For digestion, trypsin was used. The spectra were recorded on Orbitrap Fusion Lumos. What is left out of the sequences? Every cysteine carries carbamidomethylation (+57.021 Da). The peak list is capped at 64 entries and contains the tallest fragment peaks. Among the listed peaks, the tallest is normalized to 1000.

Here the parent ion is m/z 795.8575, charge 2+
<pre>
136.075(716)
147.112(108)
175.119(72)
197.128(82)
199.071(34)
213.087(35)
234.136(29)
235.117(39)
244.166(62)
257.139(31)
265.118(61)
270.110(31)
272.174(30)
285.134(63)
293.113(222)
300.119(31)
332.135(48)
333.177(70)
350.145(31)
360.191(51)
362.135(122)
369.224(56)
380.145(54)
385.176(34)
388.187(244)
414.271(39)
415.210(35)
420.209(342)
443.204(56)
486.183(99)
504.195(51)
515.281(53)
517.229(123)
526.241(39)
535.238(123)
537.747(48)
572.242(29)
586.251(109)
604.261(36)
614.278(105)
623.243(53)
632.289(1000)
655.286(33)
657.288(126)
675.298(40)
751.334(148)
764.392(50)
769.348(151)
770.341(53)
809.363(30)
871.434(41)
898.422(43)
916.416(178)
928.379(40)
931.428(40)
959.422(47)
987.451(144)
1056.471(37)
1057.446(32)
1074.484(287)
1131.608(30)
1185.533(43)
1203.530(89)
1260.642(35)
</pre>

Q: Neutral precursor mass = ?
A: It comes to 1589.700 Da, via (m/z − 1.00728) × 2.

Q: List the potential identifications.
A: [Gln->pyro-Glu]-QIYESAFHPDSGEK [99%]

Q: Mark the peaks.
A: 147.112 y1, 333.177 y3, 420.209 y4, 535.238 y5, 632.289 y6, 769.348 y7, 385.176 y7^2+, 916.416 y8, 987.451 y9, 1074.484 y10, 537.747 y10^2+, 1203.530 y11, 388.187 b3, 517.229 b4, 604.261 b5, 675.298 b6, 959.422 b8, 1056.471 b9, 586.251 b10^2+, 614.278 y6-18, 751.334 y7-18, 657.288 b6-18, 197.128 a2, 360.191 a3, 931.428 a8, 213.087 internal PD, 235.117 internal HP, 257.139 internal FH-28, 265.118 internal YE-28, 285.134 internal FH, 293.113 internal YE, 300.119 internal PDS, 350.145 internal HPD, 362.135 internal YES-18, 380.145 internal YES, 443.204 internal SAFH, 486.183 internal PDSGE, 136.075 immonium Y